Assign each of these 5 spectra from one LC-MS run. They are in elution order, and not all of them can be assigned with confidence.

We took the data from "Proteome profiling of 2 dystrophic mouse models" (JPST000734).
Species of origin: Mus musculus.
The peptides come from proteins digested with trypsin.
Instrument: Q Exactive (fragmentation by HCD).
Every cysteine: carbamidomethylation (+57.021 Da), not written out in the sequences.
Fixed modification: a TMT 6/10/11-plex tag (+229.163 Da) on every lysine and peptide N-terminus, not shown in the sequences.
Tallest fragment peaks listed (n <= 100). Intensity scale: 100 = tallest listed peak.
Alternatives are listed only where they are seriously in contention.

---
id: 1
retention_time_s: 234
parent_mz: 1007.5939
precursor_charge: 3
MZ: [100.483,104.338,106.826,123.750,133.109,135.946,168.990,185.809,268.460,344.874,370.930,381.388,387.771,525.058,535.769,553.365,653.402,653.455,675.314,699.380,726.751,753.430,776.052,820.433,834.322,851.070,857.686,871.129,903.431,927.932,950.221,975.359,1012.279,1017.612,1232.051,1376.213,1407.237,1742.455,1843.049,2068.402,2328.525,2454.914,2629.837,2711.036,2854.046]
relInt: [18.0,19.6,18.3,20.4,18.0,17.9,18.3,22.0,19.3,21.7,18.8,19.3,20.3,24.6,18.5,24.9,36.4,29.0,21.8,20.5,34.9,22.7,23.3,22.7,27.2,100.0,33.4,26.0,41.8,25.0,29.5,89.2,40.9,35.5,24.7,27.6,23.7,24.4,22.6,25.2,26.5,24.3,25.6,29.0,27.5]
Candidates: no peptide assigned

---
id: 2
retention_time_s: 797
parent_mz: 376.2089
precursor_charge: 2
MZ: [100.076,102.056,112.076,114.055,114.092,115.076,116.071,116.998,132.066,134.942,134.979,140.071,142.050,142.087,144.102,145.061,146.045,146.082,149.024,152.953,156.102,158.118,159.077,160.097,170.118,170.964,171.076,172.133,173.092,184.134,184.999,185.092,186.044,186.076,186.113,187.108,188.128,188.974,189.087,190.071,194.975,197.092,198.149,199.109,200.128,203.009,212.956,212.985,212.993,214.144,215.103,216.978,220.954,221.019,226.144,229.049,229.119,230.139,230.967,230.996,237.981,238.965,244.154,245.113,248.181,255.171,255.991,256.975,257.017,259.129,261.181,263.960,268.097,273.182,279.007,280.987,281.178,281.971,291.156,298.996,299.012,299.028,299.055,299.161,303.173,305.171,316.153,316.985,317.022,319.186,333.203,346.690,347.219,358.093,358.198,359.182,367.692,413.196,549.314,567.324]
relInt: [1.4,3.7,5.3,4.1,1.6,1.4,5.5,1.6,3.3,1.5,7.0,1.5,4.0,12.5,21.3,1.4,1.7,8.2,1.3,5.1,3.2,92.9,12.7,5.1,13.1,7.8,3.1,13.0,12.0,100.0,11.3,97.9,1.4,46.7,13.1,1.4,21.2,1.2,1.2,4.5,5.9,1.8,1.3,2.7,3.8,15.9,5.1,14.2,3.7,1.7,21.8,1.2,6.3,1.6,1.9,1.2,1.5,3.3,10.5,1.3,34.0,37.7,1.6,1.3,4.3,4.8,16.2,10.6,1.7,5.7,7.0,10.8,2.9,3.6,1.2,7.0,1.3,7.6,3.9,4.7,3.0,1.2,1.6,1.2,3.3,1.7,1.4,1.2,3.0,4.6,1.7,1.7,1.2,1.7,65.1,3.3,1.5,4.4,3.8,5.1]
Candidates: unassigned

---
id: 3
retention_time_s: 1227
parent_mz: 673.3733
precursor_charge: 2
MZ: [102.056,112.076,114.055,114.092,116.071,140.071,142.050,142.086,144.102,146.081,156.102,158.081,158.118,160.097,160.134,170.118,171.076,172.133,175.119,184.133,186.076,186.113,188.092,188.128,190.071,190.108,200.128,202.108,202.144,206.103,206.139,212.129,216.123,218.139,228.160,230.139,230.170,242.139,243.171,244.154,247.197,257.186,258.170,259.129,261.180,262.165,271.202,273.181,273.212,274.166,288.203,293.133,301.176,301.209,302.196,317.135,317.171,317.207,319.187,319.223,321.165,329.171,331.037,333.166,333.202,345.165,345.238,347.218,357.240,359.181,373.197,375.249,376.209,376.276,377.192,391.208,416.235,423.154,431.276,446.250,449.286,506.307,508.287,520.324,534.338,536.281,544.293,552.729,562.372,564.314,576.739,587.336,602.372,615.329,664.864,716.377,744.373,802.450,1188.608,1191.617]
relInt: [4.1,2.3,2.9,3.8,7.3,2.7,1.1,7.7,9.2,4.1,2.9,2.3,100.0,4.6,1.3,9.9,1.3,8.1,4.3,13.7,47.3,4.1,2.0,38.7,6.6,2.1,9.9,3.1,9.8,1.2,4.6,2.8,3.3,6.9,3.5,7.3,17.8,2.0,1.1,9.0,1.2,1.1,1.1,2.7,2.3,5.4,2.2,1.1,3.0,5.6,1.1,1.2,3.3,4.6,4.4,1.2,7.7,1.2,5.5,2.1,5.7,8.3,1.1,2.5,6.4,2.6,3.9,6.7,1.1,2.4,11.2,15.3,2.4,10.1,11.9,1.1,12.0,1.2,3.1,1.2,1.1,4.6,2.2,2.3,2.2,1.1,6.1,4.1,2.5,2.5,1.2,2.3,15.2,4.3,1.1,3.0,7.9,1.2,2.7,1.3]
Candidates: {"ADQAEPEK": "weak"}
Annotation: whole tag = 230.170, y3 = 602.372, b2 = 416.235, y1 = 376.276, b5 = 744.373, b3 = 544.293, b1 = 301.209, b4 = 615.329, E immonium = 102.056, a1 = 273.212, a5 = 716.377, a4 = 587.336, y5 = 802.450, prec-NH3++ = 664.864

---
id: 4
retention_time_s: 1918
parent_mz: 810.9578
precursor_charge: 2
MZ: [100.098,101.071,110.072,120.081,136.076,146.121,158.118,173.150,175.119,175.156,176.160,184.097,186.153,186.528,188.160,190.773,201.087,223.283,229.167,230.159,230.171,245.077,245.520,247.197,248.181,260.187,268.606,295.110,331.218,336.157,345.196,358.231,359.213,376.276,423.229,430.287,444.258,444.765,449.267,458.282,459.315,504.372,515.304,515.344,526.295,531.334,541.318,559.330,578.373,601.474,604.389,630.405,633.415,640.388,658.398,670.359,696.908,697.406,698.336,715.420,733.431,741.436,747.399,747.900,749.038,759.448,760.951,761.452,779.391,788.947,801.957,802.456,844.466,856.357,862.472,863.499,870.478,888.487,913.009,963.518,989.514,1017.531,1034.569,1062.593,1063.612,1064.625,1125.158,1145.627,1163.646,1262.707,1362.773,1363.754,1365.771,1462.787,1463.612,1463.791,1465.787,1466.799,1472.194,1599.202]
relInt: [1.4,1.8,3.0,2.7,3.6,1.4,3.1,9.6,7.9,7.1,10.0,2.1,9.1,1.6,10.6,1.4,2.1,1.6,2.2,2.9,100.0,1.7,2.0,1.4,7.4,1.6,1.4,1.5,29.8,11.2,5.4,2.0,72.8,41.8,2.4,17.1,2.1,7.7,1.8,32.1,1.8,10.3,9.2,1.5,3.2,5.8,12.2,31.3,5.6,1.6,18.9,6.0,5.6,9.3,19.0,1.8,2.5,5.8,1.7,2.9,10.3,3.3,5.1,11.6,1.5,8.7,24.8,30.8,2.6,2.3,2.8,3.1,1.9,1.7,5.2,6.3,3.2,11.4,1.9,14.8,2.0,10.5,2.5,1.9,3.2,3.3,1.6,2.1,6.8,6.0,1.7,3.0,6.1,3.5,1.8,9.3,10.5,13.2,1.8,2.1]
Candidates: not identified

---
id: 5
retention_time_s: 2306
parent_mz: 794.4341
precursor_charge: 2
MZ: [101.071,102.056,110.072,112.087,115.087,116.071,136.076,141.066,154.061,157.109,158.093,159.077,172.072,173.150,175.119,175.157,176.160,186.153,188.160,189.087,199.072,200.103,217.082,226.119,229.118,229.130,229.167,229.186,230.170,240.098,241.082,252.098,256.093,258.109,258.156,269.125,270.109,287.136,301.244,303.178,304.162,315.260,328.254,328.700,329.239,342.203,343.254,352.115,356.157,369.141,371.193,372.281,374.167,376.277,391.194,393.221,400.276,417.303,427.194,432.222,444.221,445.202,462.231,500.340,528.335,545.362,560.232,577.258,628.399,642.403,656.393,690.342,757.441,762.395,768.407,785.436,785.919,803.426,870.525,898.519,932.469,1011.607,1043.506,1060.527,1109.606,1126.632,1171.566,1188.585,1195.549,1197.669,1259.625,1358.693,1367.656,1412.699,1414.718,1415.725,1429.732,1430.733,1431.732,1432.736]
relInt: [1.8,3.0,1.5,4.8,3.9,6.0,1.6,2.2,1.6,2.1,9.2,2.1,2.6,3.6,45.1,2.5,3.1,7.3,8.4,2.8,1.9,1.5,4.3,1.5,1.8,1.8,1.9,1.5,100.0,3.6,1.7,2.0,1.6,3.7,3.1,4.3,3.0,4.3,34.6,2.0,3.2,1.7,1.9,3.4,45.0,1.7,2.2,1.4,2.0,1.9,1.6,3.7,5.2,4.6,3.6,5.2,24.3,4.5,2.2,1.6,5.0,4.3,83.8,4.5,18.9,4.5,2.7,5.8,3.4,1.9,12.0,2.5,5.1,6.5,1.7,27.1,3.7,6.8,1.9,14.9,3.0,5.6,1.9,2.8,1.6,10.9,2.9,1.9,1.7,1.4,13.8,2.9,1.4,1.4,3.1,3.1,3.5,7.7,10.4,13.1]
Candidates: unknown